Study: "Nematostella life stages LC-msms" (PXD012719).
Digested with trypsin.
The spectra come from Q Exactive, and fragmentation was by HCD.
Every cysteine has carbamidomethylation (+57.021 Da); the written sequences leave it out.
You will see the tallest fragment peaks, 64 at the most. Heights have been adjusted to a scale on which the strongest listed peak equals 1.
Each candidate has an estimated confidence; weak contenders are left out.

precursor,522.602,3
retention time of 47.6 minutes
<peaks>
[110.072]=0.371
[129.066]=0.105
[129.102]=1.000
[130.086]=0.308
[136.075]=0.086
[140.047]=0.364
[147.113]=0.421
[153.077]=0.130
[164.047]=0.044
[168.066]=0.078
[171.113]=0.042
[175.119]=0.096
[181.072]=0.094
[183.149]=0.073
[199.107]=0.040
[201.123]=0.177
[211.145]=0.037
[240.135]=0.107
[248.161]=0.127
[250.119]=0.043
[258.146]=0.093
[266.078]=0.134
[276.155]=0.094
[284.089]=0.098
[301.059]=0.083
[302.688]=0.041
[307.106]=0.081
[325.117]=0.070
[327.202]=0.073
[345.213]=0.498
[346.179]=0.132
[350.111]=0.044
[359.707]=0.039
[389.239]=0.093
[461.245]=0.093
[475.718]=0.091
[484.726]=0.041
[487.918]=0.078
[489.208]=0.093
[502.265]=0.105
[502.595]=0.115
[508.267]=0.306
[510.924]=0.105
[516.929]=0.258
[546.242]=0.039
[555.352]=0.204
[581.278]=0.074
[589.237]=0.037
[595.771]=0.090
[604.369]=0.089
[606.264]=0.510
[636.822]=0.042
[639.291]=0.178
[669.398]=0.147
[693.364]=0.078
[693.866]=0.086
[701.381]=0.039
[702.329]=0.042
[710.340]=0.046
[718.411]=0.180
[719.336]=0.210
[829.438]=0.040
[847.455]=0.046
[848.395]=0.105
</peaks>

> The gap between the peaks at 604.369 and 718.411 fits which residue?
A difference of 114.042 is observed; it matches asparagine (N), residue mass 114.043.

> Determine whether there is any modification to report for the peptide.
No, none.

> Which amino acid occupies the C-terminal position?
K (lysine).

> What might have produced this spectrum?
NYRGDIENSKIEK
ID confidence: very strong
Other candidates: none

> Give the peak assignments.
y1-H2O: 129.102
b5: 606.264
y1: 147.113
y1-NH3: 130.086
prec-NH3³⁺: 516.929
b6: 719.336
y6: 718.411
b7: 848.395
y2: 276.155
y3: 389.239
y2-H2O: 258.146
y5: 604.369
Imm-Y: 136.075
b12²⁺: 710.340
y7: 847.455
a2: 250.119
b11-H2O²⁺: 636.822
b6-NH3: 702.329
y5²⁺: 302.688
y7-H2O: 829.438
y6-NH3: 701.381
y6²⁺: 359.707
b5-NH3: 589.237

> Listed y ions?
y1, y2, y3, y5, y6 and y7.

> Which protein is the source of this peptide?
MHD domain-containing protein (NEMVEDRAFT_v1g162648, A7RTW3), residues 20 to 32.

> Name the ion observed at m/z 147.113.
You are looking at y1 at m/z 147.113, which corresponds to the last residue (K), charge 1+.

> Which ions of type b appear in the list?
b5, b6, b7 and b12.